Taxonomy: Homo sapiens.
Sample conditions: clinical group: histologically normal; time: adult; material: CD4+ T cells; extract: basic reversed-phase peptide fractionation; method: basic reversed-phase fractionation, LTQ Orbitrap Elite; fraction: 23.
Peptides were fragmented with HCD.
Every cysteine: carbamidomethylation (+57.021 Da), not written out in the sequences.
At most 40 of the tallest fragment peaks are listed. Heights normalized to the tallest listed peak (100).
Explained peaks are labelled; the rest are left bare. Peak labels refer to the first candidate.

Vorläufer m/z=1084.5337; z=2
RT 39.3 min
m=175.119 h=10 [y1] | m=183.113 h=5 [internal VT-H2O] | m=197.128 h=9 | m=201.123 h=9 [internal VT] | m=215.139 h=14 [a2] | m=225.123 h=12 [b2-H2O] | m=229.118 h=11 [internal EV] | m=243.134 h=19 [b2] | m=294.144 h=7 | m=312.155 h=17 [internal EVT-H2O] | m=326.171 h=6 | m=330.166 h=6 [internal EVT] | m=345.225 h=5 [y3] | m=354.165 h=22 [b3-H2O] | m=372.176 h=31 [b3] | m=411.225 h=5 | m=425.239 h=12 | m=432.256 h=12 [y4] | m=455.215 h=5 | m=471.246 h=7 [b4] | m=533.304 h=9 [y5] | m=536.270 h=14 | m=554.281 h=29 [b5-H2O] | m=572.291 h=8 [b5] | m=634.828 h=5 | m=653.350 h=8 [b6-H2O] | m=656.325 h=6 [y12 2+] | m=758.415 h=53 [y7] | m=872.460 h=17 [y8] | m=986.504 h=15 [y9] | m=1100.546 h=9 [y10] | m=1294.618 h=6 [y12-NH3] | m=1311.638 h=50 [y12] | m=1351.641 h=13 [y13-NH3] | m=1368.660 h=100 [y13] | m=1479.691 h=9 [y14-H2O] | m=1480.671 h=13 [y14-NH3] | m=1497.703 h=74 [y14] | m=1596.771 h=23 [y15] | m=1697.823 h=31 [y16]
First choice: EIEVTVEGPNNNNPQTSAVR
ID confidence: confident, 99%
Not ruled out: none
Chemical formula: C89H146N28O35 | Monoisotopic mass: 2167.0505 Da | Precursor mass error: +1.1 ppm | Bonds covered: 15 of 19 | Protein: General transcription factor II-I (GTF2I, P78347) | Protein positions: 683-702 | Observed mass: 2167.053 Da | Residues the ladder does not order: E1-I2, P9-N10, P14-Q15, A18-V19